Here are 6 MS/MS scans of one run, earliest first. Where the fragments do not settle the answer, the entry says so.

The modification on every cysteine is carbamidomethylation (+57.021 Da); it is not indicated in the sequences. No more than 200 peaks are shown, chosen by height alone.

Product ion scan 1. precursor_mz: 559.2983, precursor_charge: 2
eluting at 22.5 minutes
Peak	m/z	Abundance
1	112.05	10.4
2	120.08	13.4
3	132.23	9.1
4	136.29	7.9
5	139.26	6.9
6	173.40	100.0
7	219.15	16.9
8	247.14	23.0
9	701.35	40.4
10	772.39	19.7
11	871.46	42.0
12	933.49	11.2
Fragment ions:
701.35,y6
772.39,y7
871.46,y8
247.14,b2
219.15,a2
120.08,imm(F)
Best hit: FVVAPAQ(deam)EQK (0.45); alternatively FVVAPAQEQ(deam)K (0.40); alternatively none of these (0.15)
The doubt is over which residue is modified.

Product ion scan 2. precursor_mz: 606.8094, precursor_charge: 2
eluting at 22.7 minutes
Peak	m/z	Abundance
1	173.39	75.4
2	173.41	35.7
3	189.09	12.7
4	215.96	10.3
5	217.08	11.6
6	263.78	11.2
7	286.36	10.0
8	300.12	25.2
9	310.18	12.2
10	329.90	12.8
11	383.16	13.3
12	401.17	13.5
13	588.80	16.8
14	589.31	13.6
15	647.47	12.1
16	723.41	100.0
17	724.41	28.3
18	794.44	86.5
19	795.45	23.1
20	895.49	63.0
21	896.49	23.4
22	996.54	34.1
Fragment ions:
310.18,y2
723.41,y7
794.44,y8
895.49,y9
996.54,y10
217.08,b2
300.12,b3-H2O
401.17,b4-H2O
189.09,a2
724.41,y7 13C
795.45,y8 13C
896.49,y9 13C
Best hit: DTTTAGAVSVYK (0.90)
Modifications: none
Chemical formula: C52H85N13O20
Intensity explained: 67%
Cleavage: one end was not made by the enzyme

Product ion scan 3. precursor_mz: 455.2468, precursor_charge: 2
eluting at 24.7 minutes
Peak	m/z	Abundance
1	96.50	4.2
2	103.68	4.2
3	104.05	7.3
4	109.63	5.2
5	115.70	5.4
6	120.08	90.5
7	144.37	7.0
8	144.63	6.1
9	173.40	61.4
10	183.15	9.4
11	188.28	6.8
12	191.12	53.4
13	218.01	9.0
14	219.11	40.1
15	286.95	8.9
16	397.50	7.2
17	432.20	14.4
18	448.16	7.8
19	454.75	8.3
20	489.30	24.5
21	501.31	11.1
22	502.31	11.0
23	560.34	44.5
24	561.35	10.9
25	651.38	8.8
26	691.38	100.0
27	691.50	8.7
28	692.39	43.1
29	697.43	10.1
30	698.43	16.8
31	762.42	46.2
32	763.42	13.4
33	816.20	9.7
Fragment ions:
489.30,y4
560.34,y5
691.38,y6
762.42,y7
219.11,b2
191.12,a2
104.05,imm(M)
120.08,imm(F)
561.35,y5 13C
692.39,y6 13C
763.42,y7 13C
Best hit: FAMATQIK (0.98)
Modifications: none
Chemical formula: C41H68N10O11S
Intensity explained: 66%
Cleavage: one end was not made by the enzyme

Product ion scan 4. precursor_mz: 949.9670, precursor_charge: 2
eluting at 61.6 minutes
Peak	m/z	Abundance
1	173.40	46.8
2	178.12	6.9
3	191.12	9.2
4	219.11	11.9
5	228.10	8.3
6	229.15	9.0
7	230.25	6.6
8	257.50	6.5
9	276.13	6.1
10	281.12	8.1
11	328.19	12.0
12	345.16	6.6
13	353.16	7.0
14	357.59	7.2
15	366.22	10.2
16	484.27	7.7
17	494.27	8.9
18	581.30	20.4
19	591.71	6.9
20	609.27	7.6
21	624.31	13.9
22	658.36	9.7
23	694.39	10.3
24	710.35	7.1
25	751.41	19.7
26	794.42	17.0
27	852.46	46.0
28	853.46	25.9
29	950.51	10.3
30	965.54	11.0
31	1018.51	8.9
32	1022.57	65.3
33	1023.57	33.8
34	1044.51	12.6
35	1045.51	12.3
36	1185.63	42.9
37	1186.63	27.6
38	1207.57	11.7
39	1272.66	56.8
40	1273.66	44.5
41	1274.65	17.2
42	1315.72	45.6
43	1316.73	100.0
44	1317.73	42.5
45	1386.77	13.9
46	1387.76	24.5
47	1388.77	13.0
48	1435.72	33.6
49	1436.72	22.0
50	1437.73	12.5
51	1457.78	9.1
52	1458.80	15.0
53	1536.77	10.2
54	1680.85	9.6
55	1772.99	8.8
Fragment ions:
229.15,y2
366.22,y3
494.27,y5
581.30,y6
694.39,y7
751.41,y8
852.46,y9
965.54,y10
1022.57,y11
1185.63,y12
1272.66,y13
1435.72,y14
1536.77,y15
1680.85,y17
219.11,b2
276.13,b3
345.16,b4-H2O
609.27,b6-H2O
191.12,a2
353.16,internal SGAH
853.46,y9 13C
1023.57,y11 13C
1186.63,y12 13C
1273.66,y13 13C
1436.72,y14 13C
1437.73,y14 13C2
Best hit: FAGSTYSYGITGLSGAHPL (0.99)
Modifications: none
Chemical formula: C87H127N21O27
Intensity explained: 53%
Cleavage: one end was not made by the enzyme

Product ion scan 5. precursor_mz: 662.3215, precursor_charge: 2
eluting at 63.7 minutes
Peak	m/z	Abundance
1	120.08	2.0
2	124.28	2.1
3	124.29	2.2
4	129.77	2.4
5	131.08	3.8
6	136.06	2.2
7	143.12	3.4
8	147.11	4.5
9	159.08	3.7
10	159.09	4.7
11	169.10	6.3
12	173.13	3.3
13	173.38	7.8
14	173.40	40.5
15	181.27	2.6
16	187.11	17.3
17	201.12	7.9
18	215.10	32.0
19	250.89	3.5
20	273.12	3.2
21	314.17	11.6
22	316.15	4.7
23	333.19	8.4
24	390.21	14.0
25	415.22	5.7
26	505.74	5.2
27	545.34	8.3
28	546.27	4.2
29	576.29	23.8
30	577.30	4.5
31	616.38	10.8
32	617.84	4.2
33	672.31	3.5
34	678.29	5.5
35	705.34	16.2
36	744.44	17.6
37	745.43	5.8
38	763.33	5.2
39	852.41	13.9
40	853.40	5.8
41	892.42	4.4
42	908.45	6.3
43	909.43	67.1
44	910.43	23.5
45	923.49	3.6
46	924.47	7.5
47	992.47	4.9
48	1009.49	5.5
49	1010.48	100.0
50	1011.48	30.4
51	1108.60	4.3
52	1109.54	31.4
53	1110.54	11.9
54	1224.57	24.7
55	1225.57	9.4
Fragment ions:
147.11,y1
333.19,y2
390.21,y3
576.29,y4
705.34,y5
852.41,y6
909.43,y7
1010.48,y8
505.74,y8^2+
1109.54,y9
1224.57,y10
215.10,b2
314.17,b3
415.22,b4
992.47,y8-H2O
546.27,y9-H2O^2+
187.11,a2
131.08,internal TG-CO
159.08,internal TG
173.13,internal VT-CO
201.12,internal VT
316.15,internal DVT
120.08,imm(F)
159.09,imm(W)
577.30,y4 13C
853.40,y6 13C
910.43,y7 13C
1011.48,y8 13C
1110.54,y9 13C
1225.57,y10 13C
Best hit: VDVTGFQ(deam)WGWK (0.99)
Modifications: deamidation on Q7
Chemical formula: C64H86N14O17
Intensity explained: 75%

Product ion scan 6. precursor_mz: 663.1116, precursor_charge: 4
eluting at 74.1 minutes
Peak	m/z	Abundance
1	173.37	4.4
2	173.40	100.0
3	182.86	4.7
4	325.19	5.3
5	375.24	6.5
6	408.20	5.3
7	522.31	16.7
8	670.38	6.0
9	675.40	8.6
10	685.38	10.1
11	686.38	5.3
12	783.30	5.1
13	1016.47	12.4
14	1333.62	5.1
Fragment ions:
375.24,y3
522.31,y4
685.38,y5
1016.47,y8
325.19,b3
675.40,b12^2+
686.38,y5 13C
Best hit: NPLLDIALKLEEVALSDEYFISR as its M+1 isotope (0.90)
Modifications: none
Chemical formula: C121H194N28O38
Intensity explained: 33%

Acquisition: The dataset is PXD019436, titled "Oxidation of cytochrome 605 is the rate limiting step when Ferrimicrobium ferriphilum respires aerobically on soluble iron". The sample was sourced from Ferrimicrobium acidiphilum DSM 19497. Recorded for this sample: run type: fraction series; strain: DSM 19497; material: cells; fraction: basic reverse phase fraction 01. The sample was digested using trypsin. Peptides were fragmented with HCD and the spectra were recorded on Orbitrap Fusion.